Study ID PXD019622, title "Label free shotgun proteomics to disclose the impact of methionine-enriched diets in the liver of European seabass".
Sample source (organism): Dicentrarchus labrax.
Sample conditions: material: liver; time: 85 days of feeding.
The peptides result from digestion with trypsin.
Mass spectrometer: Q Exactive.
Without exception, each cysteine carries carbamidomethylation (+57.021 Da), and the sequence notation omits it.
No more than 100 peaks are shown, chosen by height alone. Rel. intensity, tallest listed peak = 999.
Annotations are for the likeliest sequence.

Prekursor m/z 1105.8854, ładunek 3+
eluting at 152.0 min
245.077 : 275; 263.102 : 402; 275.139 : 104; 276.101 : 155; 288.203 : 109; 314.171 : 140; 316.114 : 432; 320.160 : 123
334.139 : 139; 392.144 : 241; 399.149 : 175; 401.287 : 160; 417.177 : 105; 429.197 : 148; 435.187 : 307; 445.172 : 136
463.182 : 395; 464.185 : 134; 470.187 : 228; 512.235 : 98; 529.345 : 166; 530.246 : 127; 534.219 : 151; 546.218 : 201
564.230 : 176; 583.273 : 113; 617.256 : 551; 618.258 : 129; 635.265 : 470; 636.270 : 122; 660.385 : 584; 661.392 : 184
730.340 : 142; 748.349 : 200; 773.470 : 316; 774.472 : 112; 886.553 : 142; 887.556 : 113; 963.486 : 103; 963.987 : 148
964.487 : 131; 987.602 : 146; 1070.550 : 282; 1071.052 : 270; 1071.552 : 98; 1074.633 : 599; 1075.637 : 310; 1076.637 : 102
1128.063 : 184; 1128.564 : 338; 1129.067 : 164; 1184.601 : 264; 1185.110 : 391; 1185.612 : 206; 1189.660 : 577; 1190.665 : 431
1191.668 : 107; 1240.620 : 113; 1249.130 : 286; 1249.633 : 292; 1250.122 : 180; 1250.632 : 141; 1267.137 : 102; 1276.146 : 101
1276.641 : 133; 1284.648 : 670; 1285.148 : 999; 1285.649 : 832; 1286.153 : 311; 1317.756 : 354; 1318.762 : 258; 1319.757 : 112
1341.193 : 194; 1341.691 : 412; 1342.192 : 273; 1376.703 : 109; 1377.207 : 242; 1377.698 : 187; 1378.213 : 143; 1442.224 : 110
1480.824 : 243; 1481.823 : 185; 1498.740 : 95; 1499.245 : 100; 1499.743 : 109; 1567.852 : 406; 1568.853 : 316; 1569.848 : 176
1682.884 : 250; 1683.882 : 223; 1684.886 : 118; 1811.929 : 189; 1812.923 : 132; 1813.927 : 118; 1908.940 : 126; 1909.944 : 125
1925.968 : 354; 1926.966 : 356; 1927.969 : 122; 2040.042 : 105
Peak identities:
| m/z | ion |
|---|---|
| 1074.633 | y9 |
| 660.385 | y5 |
| 1189.660 | y10 |
| 1190.665 | y10 M+1 |
| 1567.852 | y13 |
| 463.182 | b4 |
| 1317.756 | y11 |
| 1568.853 | y13 M+1 |
| 773.470 | y6 |
| 1075.637 | y9 M+1 |
| 435.187 | a4 |
| 1318.762 | y11 M+1 |
| 1480.824 | y12 |
| 1481.823 | y12 M+1 |
| 661.392 | y5 M+1 |
| 1569.848 | y13 M+2 |
| 529.345 | y4 |
| 401.287 | y3 |
| 429.197 | int(AELD) |
| 987.602 | y8 |
| 886.553 | y7 |
| 314.171 | int(IAE) |
| 334.139 | int(AFD) |
| 445.172 | b4-H2O |
| 464.185 | b4 M+1 |
| 320.160 | a3 |
| 887.556 | y7 M+1 |
| 774.472 | y6 M+1 |
| 1319.757 | y11 M+2 |
| 288.203 | y2 |
| 1191.668 | y10 M+2 |
| 1076.637 | y9 M+2 |
ID: EAFDNAIAELDTLSEESYKDSTLIMQLLR
Conf.: 85%
Calculated mass: 3314.6228 Da; Precursor error: +3.5 ppm; Share of listed intensity explained: 33%; Organism: Dicentrarchus labrax; Residues whose order the peaks leave open: E1-D4, N5-E16, L28-R29